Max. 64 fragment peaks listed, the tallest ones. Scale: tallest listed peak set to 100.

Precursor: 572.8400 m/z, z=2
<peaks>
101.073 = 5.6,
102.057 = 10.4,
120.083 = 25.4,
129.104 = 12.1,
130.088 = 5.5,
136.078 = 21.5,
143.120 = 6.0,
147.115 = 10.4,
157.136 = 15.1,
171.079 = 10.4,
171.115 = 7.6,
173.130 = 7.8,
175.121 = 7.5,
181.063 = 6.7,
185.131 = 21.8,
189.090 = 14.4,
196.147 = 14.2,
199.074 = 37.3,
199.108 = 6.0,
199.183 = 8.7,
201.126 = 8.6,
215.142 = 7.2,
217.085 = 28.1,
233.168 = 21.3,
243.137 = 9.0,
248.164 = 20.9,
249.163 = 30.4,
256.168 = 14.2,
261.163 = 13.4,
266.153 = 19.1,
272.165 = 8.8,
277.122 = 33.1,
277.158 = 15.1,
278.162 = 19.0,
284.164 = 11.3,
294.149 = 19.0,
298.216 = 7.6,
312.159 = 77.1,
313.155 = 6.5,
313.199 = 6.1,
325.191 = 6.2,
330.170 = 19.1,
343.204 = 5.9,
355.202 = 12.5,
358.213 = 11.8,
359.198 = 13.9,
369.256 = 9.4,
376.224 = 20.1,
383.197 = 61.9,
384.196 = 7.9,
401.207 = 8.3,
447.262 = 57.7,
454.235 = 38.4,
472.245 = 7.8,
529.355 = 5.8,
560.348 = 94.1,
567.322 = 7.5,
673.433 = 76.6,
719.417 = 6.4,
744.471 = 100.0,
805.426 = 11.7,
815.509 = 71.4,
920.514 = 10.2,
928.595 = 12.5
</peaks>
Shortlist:
1. ESLAAILAQTK	99%
Formula: C50H89N13O17 | Monoisotopic mass: 1143.6499 Da | Mass error: +13.5 ppm | Explained intensity: 71% | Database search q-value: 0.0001 | Neutral mass: 1143.665 Da
Annotation: 147.115: y1; 248.164: y2; 376.224: y3; 447.262: y4; 560.348: y5; 673.433: y6; 744.471: y7; 815.509: y8; 928.595: y9; 217.085: b2; 330.170: b3; 401.207: b4; 472.245: b5; 129.104: y1-H2O; 130.088: y1-NH3; 358.213: y3-H2O; 359.198: y3-NH3; 272.165: y5-NH3++; 199.074: b2-H2O; 312.159: b3-H2O; 383.197: b4-H2O; 454.235: b5-H2O; 567.322: b6-H2O; 102.057: a1; 189.090: a2; 157.136: int. LA-CO; 173.130: int. SL-CO; 185.131: int. LA; 201.126: int. SL; 256.168: int. LAA; 298.216: int. AIL; 343.204: int. SLAA; 369.256: int. LAAI; 101.073: imm Q

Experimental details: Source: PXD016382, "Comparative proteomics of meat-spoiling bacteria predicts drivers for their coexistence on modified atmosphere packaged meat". Sample conditions: material: bacterial cells; medium: meat simulation medium; time: exponential growth phase. Proteolytic enzyme: trypsin. MS/MS on Q Exactive HF-X, fragmentation by HCD.